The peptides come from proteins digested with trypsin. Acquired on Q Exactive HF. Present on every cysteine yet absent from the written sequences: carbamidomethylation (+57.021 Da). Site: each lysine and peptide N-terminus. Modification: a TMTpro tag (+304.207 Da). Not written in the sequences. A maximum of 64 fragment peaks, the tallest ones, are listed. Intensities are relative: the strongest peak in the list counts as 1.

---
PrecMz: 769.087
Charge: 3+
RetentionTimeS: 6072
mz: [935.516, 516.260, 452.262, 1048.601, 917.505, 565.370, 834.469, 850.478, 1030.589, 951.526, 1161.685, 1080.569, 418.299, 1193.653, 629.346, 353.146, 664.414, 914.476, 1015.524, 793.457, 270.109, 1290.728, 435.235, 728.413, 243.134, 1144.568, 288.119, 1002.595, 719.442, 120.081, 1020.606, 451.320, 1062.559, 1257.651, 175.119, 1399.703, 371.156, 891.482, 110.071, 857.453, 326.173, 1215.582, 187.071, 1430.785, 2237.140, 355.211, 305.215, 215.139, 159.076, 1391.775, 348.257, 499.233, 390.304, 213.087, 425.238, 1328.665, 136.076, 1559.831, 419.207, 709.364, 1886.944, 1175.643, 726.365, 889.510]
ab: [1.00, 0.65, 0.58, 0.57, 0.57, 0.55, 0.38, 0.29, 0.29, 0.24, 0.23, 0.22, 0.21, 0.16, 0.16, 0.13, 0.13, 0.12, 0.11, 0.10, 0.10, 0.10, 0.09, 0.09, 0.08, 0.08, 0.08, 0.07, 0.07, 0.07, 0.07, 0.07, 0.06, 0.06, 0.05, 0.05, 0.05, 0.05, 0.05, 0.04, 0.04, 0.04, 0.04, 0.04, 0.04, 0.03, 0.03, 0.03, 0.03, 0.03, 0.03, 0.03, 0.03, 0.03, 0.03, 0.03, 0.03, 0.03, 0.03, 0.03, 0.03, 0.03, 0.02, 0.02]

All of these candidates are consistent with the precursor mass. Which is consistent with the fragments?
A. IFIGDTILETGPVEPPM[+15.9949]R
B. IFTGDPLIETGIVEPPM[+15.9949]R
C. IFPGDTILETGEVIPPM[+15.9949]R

Selected: C, IFPGDTILETGEVIPPM[+15.9949]R. A count of matched b and y ions gives 5 for A, 15 for B and 19 for C.

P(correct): 99%
Marked peaks: {"imm F": 120.081, "internal TG": 159.076, "y1": 175.119, "internal GE": 187.071, "internal TI": 215.139, "internal LE": 243.134, "internal PGD": 270.109, "internal ETG": 288.119, "cleaved tag": 305.215, "y3-CH4SO": 355.211, "internal PGDT": 371.156, "a1": 390.304, "b1": 418.299, "y3": 419.207, "y4-CH4SO": 452.262, "y4-NH3": 499.233, "y4": 516.260, "b2": 565.370, "y5": 629.346, "y6-CH4SO": 664.414, "b4": 719.442, "y6": 728.413, "y7-CH4SO": 793.457, "b5": 834.469, "y8-CH4SO": 850.478, "y7": 857.453, "y8": 914.476, "b6-H2O": 917.505, "b6": 935.516, "y9-CH4SO": 951.526, "y9": 1015.524, "a7": 1020.606, "b7-H2O": 1030.589, "b7": 1048.601, "y10-CH4SO": 1080.569, "y10": 1144.568, "b8": 1161.685, "y11-CH4SO": 1193.653, "y11": 1257.651, "b9": 1290.728, "b10": 1391.775, "b11-H2O": 1430.785, "b12-H2O": 1559.831}